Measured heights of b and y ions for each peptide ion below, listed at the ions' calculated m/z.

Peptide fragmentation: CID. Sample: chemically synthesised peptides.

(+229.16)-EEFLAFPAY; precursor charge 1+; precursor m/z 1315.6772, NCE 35
488.255 = 9% = b2
635.324 = 25% = b3
748.408 = 49% = b4
819.445 = 100% = b5
966.513 = 48% = b6
1063.566 = 5% = b7
1134.603 = 25% = b8

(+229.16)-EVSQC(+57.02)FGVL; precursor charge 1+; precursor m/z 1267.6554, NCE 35
359.213 = 1% = b1
458.281 = 6% = b2
545.313 = 4% = b3
673.372 = 10% = b4
833.402 = 18% = b5
980.471 = 22% = b6
1037.492 = 39% = b7
1136.561 = 100% = b8

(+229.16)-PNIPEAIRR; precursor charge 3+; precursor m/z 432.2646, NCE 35
175.119 = 26% = y1
222.656 = 3% = y3(2+)
258.174 = 100% = y4(2+)
327.223 = 2% = b1
331.220 = 4% = y2
371.222 = 59% = y6(2+)
427.764 = 12% = y7(2+)
441.266 = 40% = b2
444.304 = 5% = y3
484.785 = 5% = y8(2+)
515.341 = 11% = y4
554.350 = 58% = b3
560.837 = 80% = b8(2+)
644.384 = 5% = y5
741.437 = 9% = y6
780.445 = 23% = b5
851.482 = 3% = b6
964.567 = 2% = b7

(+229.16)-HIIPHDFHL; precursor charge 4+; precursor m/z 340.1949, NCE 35
132.102 = 16% = y1
184.118 = 20% = b1(2+)
240.660 = 6% = b2(2+)
266.132 = 8% = y4(2+)
269.161 = 10% = y2
276.508 = 65% = b5(3+)
297.202 = 24% = b3(2+)
314.850 = 21% = b6(3+)
331.184 = 29% = y8(3+)
334.661 = 12% = y5(2+)
345.729 = 1% = b4(2+)
367.229 = 49% = b1
383.188 = 77% = y6(2+)
409.559 = 100% = b8(3+)
414.258 = 2% = b5(2+)
416.229 = 31% = y3
439.730 = 26% = y7(2+)
471.772 = 15% = b6(2+)
480.313 = 29% = b2
496.272 = 10% = y8(2+)
531.256 = 38% = y4
545.306 = 22% = b7(2+)
593.397 = 31% = b3
668.315 = 1% = y5
765.368 = 2% = y6

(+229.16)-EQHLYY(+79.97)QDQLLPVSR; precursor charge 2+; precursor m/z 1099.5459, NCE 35
359.213 = 10% = b1
458.272 = 61% = y4
487.271 = 17% = b2
571.356 = 18% = y5
624.330 = 24% = b3
636.287 = 1% = b7(2+)
684.440 = 9% = y6
693.800 = 3% = b8(2+)
737.414 = 29% = b4
757.829 = 4% = b9(2+)
812.499 = 100% = y7
814.371 = 16% = b10(2+)
856.414 = 3% = y13(2+)
870.913 = 4% = b11(2+)
900.478 = 26% = b5
919.440 = 2% = b12(2+)
920.443 = 1% = y14(2+)
927.526 = 11% = y8
968.974 = 2% = b13(2+)
1012.490 = 8% = b14(2+)
1055.584 = 18% = y9
1143.507 = 9% = b6
1271.566 = 7% = b7
1298.614 = 13% = y10
1386.593 = 73% = b8
1461.677 = 20% = y11
1514.651 = 7% = b9
1574.761 = 14% = y12
1627.735 = 14% = b10
1711.820 = 10% = y13
1740.820 = 35% = b11
1839.879 = 2% = y14
1936.941 = 4% = b13

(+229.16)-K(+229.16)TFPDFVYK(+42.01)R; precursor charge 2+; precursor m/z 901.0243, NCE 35
345.224 = 1% = y2
508.288 = 3% = y3
524.316 = 15% = b5(2+)
587.428 = 16% = b1
597.850 = 5% = b6(2+)
607.356 = 2% = y4
607.814 = 1% = y9(2+)
647.384 = 10% = b7(2+)
688.476 = 7% = b2
728.916 = 6% = b8(2+)
754.425 = 100% = y5
813.968 = 13% = b9(2+)
835.544 = 14% = b3
869.452 = 7% = y6
966.504 = 12% = y7
1047.624 = 79% = b5
1113.573 = 7% = y8
1194.692 = 5% = b6
1214.620 = 14% = y9
1293.761 = 7% = b7
1456.824 = 4% = b8
1626.930 = 7% = b9

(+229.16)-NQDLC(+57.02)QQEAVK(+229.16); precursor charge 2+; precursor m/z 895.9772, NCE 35
344.213 = 8% = b1
376.276 = 54% = y1
472.272 = 12% = b2
475.344 = 19% = y2
546.381 = 39% = y3
587.299 = 100% = b3
675.424 = 16% = y4
700.383 = 21% = b4
803.482 = 10% = y5
860.413 = 12% = b5
931.541 = 11% = y6
988.472 = 14% = b6
1091.572 = 23% = y7
1116.531 = 14% = b7
1204.656 = 70% = y8
1245.573 = 30% = b8
1316.610 = 25% = b9
1319.683 = 12% = y9
1415.679 = 42% = b10
1447.741 = 8% = y10

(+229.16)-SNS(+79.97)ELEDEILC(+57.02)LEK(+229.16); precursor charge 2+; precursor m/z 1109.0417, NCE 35
317.202 = 1% = b1
376.276 = 62% = y1
431.245 = 14% = b2
505.318 = 20% = y2
598.244 = 2% = b3
618.402 = 25% = y3
689.360 = 2% = y9(2+)
727.286 = 7% = b4
745.902 = 2% = y10(2+)
778.433 = 49% = y4
810.424 = 5% = y11(2+)
840.370 = 14% = b5
891.517 = 62% = y5
893.923 = 4% = y12(2+)
950.944 = 11% = y13(2+)
969.413 = 34% = b6
1004.601 = 52% = y6
1084.440 = 49% = b7
1133.644 = 100% = y7
1213.482 = 20% = b8
1248.671 = 53% = y8
1326.566 = 26% = b9
1377.713 = 35% = y9
1439.650 = 20% = b10
1490.797 = 23% = y10
1599.681 = 8% = b11
1619.840 = 31% = y11
1712.765 = 4% = b12
1786.838 = 6% = y12
1841.808 = 16% = b13

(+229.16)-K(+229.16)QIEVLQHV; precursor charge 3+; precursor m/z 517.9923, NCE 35
255.145 = 6% = y2
358.247 = 1% = b2(2+)
414.789 = 2% = b3(2+)
479.310 = 40% = b4(2+)
496.288 = 2% = y4
528.845 = 9% = b5(2+)
585.387 = 15% = b6(2+)
649.416 = 100% = b7(2+)
717.945 = 4% = b8(2+)

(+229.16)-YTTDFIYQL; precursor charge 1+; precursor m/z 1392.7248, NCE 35
393.234 = 1% = b1
494.281 = 4% = b2
595.329 = 5% = b3
710.356 = 86% = b4
857.424 = 68% = b5
970.508 = 100% = b6
1133.572 = 70% = b7
1261.630 = 79% = b8